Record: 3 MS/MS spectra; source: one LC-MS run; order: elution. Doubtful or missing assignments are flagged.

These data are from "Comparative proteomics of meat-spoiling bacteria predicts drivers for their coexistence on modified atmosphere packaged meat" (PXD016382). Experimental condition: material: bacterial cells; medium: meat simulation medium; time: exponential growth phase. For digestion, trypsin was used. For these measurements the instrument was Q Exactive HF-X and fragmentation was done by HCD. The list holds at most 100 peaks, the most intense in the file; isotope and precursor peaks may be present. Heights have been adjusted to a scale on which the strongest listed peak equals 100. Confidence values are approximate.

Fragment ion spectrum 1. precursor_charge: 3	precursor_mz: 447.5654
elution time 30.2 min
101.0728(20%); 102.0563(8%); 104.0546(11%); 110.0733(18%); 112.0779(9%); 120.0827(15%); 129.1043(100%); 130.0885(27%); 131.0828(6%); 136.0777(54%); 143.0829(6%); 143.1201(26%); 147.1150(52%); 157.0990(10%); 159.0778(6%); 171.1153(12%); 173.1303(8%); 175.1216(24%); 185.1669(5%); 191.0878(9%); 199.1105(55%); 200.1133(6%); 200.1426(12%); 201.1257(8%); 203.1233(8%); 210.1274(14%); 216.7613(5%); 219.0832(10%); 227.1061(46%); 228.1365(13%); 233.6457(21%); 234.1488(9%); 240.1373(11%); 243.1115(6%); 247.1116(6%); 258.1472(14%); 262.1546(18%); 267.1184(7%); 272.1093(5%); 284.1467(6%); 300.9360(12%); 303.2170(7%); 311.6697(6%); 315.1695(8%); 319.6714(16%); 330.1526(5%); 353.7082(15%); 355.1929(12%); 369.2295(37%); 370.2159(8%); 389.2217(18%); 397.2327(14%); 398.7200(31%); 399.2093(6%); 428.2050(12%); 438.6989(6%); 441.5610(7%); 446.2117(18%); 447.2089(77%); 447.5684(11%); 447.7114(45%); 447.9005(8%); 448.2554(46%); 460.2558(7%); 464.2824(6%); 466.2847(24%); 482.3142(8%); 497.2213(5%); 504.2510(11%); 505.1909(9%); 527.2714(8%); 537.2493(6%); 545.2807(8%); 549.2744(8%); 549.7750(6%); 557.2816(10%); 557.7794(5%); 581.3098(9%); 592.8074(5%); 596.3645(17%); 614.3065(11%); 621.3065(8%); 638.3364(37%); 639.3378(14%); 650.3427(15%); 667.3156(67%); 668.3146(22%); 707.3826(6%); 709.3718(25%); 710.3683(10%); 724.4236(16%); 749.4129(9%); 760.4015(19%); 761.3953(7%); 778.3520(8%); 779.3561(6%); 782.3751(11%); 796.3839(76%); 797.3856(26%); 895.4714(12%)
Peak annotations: y1 = 175.12; y2 = 303.22; y3 = 466.28; y3^2 = 233.65; y4 = 581.31; y5 = 638.34; y5^2 = 319.67; y6 = 709.37; y6^2 = 355.19; y8 = 895.47; y10^2 = 557.28; y11^2 = 592.81; b1 = 157.10; b2 = 228.14; b3 = 315.17; b5 = 545.28; y5-17 = 621.31; b2-18 = 210.13; b4-18 = 428.21; b5-18 = 527.27; b6-18 = 614.31; a1 = 129.10; a2 = 200.14; p-18^3 = 441.56; int(VSA-18) = 240.14; int(VSA) = 258.15; imm. M = 104.05; imm. Y = 136.08; y3^2 M+1 = 234.15; y10^2 M+1 = 557.78; y5 M+1 = 639.34
Suggested sequence: [+27.9949]-KASMVSAGDYKR
Posterior probability: 65%

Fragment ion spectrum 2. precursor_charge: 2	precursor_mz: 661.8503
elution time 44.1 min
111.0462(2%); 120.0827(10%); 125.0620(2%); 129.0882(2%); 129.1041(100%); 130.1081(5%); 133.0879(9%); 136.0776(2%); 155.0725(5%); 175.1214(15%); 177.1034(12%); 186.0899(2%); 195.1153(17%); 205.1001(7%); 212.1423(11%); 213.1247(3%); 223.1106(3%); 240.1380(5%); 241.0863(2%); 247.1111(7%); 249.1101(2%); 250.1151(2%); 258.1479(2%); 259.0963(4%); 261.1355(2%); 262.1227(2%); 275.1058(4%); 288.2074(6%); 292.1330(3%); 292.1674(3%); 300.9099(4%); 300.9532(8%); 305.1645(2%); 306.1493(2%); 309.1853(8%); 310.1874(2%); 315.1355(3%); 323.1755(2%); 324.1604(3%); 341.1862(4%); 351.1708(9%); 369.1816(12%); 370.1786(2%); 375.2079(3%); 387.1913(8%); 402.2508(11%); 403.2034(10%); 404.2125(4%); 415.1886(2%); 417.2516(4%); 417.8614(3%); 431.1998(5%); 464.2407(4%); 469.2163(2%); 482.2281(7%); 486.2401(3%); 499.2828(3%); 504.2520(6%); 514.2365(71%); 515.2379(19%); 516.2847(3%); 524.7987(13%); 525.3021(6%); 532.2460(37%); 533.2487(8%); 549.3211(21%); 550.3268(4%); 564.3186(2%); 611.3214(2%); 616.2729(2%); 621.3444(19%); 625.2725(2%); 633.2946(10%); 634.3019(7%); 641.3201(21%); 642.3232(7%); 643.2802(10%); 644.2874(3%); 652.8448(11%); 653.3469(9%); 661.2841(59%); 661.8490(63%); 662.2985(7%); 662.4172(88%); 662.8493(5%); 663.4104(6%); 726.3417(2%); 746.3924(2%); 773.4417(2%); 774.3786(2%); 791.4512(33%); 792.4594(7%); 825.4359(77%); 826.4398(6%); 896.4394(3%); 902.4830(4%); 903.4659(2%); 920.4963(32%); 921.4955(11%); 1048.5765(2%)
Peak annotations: y1 = 175.12; y2 = 288.21; y3 = 402.25; y4 = 549.32; y6 = 791.45; y7 = 920.50; y8^2 = 524.80; b2 = 275.11; b3 = 403.20; b4 = 532.25; b6 = 774.38; y6-18 = 773.44; y7-18 = 902.48; y7-17 = 903.47; y8-17^2 = 516.28; b4-18 = 514.24; b5-18 = 643.28; a2 = 247.11; a3 = 375.21; a4 = 504.25; p-18^2 = 652.84; p^2 = 661.85; int(KEE-18) = 369.18; int(KEE) = 387.19; imm. F = 120.08; imm. Y = 136.08; b4-18 M+1 = 515.24; y8^2 M+1 = 525.30; b4 M+1 = 533.25; y4 M+1 = 550.33; b5-18 M+1 = 644.29; p-18^2 M+1 = 653.35; y6 M+1 = 792.46; y7 M+1 = 921.50
Suggested sequence: [-18.0106]-EYKEELFNLR
Posterior probability: 75%

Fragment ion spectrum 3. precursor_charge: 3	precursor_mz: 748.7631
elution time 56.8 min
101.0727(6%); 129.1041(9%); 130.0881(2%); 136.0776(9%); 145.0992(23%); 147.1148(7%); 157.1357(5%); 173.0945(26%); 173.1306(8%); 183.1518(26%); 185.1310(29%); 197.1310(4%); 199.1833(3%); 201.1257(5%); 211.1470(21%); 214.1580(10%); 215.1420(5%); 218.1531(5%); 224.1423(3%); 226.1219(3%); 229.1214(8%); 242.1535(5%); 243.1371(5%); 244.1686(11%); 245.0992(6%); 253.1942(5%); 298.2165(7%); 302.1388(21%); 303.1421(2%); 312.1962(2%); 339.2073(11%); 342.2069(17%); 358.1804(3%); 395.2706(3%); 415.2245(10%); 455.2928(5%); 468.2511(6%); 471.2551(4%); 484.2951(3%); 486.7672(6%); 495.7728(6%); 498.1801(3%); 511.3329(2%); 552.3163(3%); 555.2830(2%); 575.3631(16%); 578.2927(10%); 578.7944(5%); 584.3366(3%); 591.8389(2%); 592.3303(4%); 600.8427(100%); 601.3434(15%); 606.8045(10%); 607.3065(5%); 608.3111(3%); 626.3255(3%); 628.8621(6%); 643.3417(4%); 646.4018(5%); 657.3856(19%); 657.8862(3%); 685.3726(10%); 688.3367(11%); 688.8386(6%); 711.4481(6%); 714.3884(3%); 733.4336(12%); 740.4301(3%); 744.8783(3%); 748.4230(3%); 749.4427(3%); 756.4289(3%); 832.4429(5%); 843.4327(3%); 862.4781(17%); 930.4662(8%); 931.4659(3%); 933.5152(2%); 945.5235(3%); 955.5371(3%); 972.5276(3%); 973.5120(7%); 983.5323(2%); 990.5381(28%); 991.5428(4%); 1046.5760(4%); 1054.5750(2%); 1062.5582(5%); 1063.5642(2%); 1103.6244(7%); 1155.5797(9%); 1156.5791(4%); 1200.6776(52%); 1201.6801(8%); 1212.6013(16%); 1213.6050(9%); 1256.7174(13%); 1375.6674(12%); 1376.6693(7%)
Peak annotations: y1 = 147.11; y2 = 244.17; y7 = 862.48; y8 = 933.52; y9 = 1062.56; b2 = 201.13; b7 = 711.45; b9 = 955.54; y1-18 = 129.10; y1-17 = 130.09; b3-17 = 312.20; a2 = 173.13; p^3 = 748.42; imm. Y = 136.08; y9 M+1 = 1063.56
Suggested sequence: SLKPVSVPM[+15.9949]LIEANELYVPK isolated at M+1
Posterior probability: 85%